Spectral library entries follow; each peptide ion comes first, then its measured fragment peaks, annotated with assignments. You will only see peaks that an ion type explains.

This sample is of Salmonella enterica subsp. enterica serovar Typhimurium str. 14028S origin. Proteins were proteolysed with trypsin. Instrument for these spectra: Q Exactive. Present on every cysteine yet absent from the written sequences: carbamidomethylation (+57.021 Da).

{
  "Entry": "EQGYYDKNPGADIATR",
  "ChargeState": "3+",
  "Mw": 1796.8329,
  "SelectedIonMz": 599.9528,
  "data": [[129.07,100,"GA internal"],[136.08,177,"imm. Y"],[175.12,42,"y1"],[212.10,36,"NP internal"],[226.12,65,"PGA internal"],[240.10,156,"b2-H2O"],[244.13,33,"DK internal"],[258.11,54,"b2"],[276.17,32,"y2"],[297.12,111,"b3-H2O"],[341.14,32,"PGAD internal"],[347.21,130,"y3"],[358.17,36,"DKN internal"],[460.18,62,"b4-H2O"],[460.29,188,"y4"],[521.24,67,"YDKN internal"],[575.32,209,"y5"],[579.30,39,"y11++"],[646.35,101,"y6"],[660.83,44,"y12++"],[703.37,307,"y7"],[800.43,1000,"y8"],[914.47,221,"y9"],[980.41,224,"b8-H2O"],[1303.63,89,"y12-NH3"],[1540.73,230,"y14"]]
}
Confidence: confident, 99%

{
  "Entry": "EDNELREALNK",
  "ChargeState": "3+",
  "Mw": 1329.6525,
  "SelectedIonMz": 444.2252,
  "data": [[102.06,222,"a1"],[129.10,551,"y1-H2O"],[130.09,182,"y1-NH3"],[147.11,261,"y1"],[185.13,61,"AL internal"],[226.08,67,"NE-H2O internal"],[227.07,286,"b2-H2O"],[244.09,59,"NE internal"],[244.13,120,"y2-NH3"],[261.16,253,"y2"],[341.11,202,"b3-H2O"],[374.24,183,"y3"],[470.27,70,"LREA internal"],[574.32,110,"y5"],[730.42,650,"y6"],[843.50,1000,"y7"],[954.54,500,"y8-H2O"],[972.55,395,"y8"],[1069.56,345,"y9-NH3"],[1086.59,595,"y9"],[1184.59,311,"y10-NH3"],[1201.61,368,"y10"]]
}
Confidence: confident, 99%

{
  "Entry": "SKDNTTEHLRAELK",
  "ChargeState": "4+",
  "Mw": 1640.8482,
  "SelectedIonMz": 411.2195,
  "data": [[129.10,1000,"y1-H2O"],[130.09,340,"y1-NH3"],[147.11,283,"y1"],[216.13,134,"b2"],[260.20,301,"y2"],[264.63,75,"b5-H2O++"],[289.51,124,"y7+++"],[406.97,57,"parent-NH3++++"],[866.51,756,"y7"],[995.56,808,"y8"],[1096.62,620,"y9"],[1197.67,406,"y10"]]
}
Confidence: confident, 99%